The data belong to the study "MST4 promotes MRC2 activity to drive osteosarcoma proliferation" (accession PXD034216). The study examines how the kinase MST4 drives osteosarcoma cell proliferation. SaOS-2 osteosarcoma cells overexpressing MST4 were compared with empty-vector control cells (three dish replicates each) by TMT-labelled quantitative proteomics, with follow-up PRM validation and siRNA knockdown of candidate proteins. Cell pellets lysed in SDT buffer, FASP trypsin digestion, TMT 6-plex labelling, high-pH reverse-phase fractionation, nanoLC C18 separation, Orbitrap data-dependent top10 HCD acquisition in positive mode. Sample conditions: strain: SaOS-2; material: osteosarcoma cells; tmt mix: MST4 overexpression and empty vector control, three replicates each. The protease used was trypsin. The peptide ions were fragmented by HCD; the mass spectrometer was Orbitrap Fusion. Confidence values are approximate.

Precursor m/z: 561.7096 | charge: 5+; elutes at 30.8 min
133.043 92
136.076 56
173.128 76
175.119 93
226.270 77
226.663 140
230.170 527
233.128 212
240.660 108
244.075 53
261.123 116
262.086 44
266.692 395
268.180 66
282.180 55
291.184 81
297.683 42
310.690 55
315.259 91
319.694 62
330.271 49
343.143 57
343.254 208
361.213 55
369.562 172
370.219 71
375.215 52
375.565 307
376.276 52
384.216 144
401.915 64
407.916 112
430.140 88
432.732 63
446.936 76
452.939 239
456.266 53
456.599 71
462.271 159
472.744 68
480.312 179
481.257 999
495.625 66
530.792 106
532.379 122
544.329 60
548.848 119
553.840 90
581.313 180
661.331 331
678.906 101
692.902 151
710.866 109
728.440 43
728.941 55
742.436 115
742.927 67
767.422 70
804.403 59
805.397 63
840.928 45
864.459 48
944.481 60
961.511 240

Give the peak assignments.
ion	m/z
imm(C(cam))	133.043
imm(Y)	136.076
y(1)	175.119
intact tag	230.170
internal PY-CO	233.128
b(2)^2	240.660
internal C(+57.02)T-H2O	244.075
internal PY	261.123
internal C(+57.02)T	262.086
y(2)^2	266.692
b(3)-H2O^2	282.180
b(3)^2	291.184
b(4)-H2O^2	310.690
a(1)	315.259
b(4)^2	319.694
b(1)	343.254
b(5)-H2O^2	375.215
b(6)^3	375.565
b(5)^2	384.216
b(7)^3	407.916
internal PGC(+57.02)D	430.140
y(5)^2	432.732
b(8)^3	462.271
y(6)-NH3^2	472.744
b(2)	480.312
y(6)^2	481.257
y(7)^2	530.792
y(2)	532.379
internal GEK(+229.16)	544.329
b(6)-H2O^2	553.840
y(8)^2	581.313
y(9)^2	661.331
b(8)^2	692.902
y(10)^2	710.866
b(9)^2	742.436
b(5)	767.422
y(12)^2	840.928
y(5)	864.459
y(6)-NH3	944.481
y(6)	961.511

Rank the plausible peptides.
1. (+229.16)-IHTGEK(+229.16)PYVC(+57.02)TVPGC(+57.02)DK(+229.16)R: 0.99

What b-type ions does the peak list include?
b1, b2, b3, b4, b5, b6, b7, b8 and b9.

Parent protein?
Zinc finger protein 143 (ZNF143, P52747), residues 380 to 397.

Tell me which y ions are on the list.
y1, y2, y5, y6, y7, y8, y9, y10 and y12.